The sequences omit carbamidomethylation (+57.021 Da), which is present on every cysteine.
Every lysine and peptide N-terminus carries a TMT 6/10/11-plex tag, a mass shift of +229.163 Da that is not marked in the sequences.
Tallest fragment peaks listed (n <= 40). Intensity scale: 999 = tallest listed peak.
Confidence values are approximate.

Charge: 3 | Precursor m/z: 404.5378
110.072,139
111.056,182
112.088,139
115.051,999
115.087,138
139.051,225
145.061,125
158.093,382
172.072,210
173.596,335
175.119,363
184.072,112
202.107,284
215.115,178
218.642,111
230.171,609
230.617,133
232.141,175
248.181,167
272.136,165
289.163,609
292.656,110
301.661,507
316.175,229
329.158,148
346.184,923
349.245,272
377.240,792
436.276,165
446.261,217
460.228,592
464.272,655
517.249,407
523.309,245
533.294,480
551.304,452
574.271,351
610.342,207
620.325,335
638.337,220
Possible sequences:
  FSSSGGGGGGGR - 99%
Modifications: only the fixed ones
Chemical formula: C46[13C]4H79N16[15N]O18
Theoretical neutral mass: 1210.5894 Da
Precursor mass error: +1.8 ppm
Share of listed intensity explained: 85%
Bonds covered: 11 of 11
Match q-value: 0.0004
From protein: Keratin, type I cytoskeletal 9 (KRT9, P35527)
Residues: 35-46
Species: Homo sapiens
Observed mass: 1210.592 Da
Order not fixed by the main ion series: none
Explained peaks:
175.12  y1
232.14  y2
289.16  y3
346.18  y4
173.60  y4²⁺
202.11  y5²⁺
460.23  y6
230.62  y6²⁺
517.25  y7
574.27  y8
377.24  b1
464.27  b2
551.30  b3
638.34  b4
158.09  y1-NH3
215.12  y2-NH3
272.14  y3-NH3
329.16  y4-NH3
446.26  b2-H2O
533.29  b3-H2O
620.33  b4-H2O
349.25  a1
436.28  a2
523.31  a3
610.34  a4
115.05  int GG
145.06  int SG
172.07  int GGG
112.09  R-NH3 immonium
230.17  cleaved tag

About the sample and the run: In terms of species, the sample is from Mus musculus. Sample conditions: material: pancreatic islets; extract: acyl-RAC palmitoylated protein enrichment. Protein cleavage by trypsin. Instrument of acquisition: Q Exactive HF.